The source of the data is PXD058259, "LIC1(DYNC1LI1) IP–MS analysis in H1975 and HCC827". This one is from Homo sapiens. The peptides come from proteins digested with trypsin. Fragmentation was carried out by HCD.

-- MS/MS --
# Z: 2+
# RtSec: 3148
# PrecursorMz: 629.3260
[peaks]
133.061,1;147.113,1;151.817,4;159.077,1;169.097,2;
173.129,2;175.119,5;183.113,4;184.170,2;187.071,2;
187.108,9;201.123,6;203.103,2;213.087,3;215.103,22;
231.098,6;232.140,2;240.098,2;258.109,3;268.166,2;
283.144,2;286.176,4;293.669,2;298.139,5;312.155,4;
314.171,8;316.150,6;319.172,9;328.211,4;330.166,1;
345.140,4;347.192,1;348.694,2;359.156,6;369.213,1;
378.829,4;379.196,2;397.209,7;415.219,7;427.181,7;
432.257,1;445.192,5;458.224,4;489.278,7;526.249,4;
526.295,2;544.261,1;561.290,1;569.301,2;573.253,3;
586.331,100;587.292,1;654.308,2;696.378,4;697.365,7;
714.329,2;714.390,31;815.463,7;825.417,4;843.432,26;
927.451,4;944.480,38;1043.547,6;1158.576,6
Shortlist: {"VDVTEQPGLSGR": 0.99}
Molecular formula: C52H88N16O20 | Theoretical neutral mass: 1256.6361 Da | Mass error: +1.1 ppm | Share of listed intensity explained: 87% | Bonds covered: 11 of 11 | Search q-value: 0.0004 | Source protein: Thioredoxin-related transmembrane protein 1 (TMX1, Q9H3N1) | Protein positions: 83-94 | Protein's organism: Homo sapiens | Observed mass: 1256.637 Da | Order not fixed by the main ion series: none
Ions assigned: y6 at 586.331, y9 at 944.480, y7 at 714.390, y8 at 843.432, b2 at 215.103, a2 at 187.108, y3 at 319.172, b3 at 314.171, b4-H2O at 397.209, y5 at 489.278, b4 at 415.219, y7-NH3 at 697.365, y11 at 1158.576, int TE at 231.098, int DVT at 316.150, y10 at 1043.547, int TEQ at 359.156, int VT at 201.123, int DVT-H2O at 298.139, y1 at 175.119, int DVTE at 445.192, int VTE-H2O at 312.155, b5-H2O at 526.249, a3 at 286.176, int VTEQ at 458.224, int VT-H2O at 183.113, y9-NH3 at 927.451, y8-H2O at 825.417, y7-H2O at 696.378, int TE-H2O at 213.087, int EQ at 258.109, int EQ-H2O at 240.098, int PGL at 268.166, y6(2+) at 293.669, y2 at 232.140, int VT-CO at 173.129, y7-H2O(2+) at 348.694, y6-NH3 at 569.301, b6-H2O at 654.308, int TE-CO at 203.103, y4 at 432.257, b5 at 544.261, int VTE at 330.166